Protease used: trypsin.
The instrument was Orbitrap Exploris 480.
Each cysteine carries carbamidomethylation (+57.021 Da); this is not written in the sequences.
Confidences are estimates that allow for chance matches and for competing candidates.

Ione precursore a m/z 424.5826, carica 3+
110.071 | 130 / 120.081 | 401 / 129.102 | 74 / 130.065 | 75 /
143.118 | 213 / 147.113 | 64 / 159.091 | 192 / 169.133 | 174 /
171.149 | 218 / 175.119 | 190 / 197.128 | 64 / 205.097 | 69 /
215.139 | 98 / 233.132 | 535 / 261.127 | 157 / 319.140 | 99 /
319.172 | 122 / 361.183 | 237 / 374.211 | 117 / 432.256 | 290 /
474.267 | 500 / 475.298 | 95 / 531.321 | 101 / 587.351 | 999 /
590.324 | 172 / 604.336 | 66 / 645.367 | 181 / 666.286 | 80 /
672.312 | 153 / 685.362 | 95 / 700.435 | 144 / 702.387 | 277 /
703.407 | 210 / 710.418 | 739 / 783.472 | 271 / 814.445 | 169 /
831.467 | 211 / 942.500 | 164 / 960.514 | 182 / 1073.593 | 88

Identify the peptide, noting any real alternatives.
  VVLEQLDTAKR [near certain]

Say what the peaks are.
175.119 y1 +R, 475.298 y4 +TAK, 590.324 y5 +D, 703.407 y6 +L, 831.467 y7 +Q, 960.514 y8 +E, 1073.593 y9 +L, 814.445 y7-NH3, 942.500 y8-H2O, 171.149 a2
Probably mixed in: FGNVLGSR, charge 2, m/z 425.23; its peaks: 205.097 b2, 319.140 b3, 319.172 y3, 432.256 y4, 531.321 y5, 645.367 y6, 702.387 y7